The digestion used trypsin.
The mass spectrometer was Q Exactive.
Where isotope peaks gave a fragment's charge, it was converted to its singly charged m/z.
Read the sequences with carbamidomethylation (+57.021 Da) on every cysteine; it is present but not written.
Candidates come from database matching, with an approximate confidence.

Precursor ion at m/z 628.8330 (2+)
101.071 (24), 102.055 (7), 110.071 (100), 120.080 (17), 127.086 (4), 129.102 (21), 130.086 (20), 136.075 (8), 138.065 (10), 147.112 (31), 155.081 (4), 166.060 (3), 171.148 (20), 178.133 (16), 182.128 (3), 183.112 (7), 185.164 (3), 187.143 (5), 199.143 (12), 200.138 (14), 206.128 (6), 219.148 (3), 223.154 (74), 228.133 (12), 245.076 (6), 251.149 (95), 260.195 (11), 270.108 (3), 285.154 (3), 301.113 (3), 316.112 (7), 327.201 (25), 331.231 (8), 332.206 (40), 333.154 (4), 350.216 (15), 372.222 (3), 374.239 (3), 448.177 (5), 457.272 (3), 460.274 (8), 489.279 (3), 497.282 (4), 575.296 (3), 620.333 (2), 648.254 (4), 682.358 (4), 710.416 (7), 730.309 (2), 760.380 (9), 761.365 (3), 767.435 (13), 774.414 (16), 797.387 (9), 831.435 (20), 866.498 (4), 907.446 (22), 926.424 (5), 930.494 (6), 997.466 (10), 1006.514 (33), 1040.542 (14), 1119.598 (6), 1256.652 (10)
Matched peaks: 147.112 y1 +K, 260.195 y2 +I, 331.231 y3 +A, 460.274 y4 +E, 575.296 y5 +D, 760.380 y7 +GQ, 907.446 y8 +F, 1006.514 y9 +V, 1119.598 y10 +L, 251.149 b2 +HL, 350.216 b3 +V, 497.282 b4 +F, 682.358 b6 +GQ, 797.387 b7 +D, 926.424 b8 +E, 997.466 b9 +A, 129.102 y1-H2O, 130.086 y1-NH3, 332.206 b3-H2O, 223.154 a2, 1256.652 parent, 245.076 internal-DE, 301.113 internal-GQD, 316.112 internal-DEA, 333.154 internal-FGQ, 448.177 internal-FGQD, 101.071 Q immonium, 102.055 E immonium, 110.071 H immonium, 120.080 F immonium
Assignment: HLVFGQDEAIK - 99%
Monoisotopic mass: 1255.6561 Da; Matched intensity: 70%; Bond coverage: 9 of 10; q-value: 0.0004